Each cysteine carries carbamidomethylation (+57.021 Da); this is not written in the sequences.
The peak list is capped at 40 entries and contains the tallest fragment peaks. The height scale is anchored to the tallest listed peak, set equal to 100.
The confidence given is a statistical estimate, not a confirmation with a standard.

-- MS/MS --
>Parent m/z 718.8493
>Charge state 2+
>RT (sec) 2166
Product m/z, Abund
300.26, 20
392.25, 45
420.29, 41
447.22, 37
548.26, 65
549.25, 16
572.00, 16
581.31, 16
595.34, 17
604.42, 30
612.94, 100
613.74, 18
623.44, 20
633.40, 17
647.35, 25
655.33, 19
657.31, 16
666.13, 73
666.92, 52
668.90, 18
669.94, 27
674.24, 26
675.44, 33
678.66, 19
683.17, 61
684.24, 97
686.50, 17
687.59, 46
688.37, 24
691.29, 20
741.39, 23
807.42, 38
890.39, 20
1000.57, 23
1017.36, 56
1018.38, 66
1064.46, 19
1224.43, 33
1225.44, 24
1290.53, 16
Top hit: VICEQCVTSNVK
Certainty: firm, 99%
Modified residues: only the fixed ones
Error: +2.9 ppm
Share of listed intensity explained: 28%
Bond coverage: 7 of 11
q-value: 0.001
Neutral mass: 1435.684 Da
Residues whose order the peaks leave open: V1-I2, E4-Q5, S9-V11
Assigned peaks:
mz,ion
447.22,y4
548.26,y5
549.25,y5 isotope
612.94,y10++
647.35,y6
807.42,y7
1064.46,y9
1224.43,y10
1225.44,y10 isotope
1290.53,b11

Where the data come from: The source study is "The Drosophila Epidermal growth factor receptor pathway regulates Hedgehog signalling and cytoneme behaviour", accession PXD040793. The sample was sourced from Drosophila melanogaster. Conditions of this sample: material: whole larvae; genotype: act-Gal4, Gal80ts > UAS-Ihog-RFP; treatment: RFP-Trap pull-down of Ihog-RFP; time: 18 h transgene expression; extract: RFP-Trap immunoprecipitate. Digestion enzyme: trypsin. Spectra were acquired by CID fragmentation; the instrument was LTQ Orbitrap Velos. Low-resolution MS/MS; allow 0.5 m/z on fragment masses.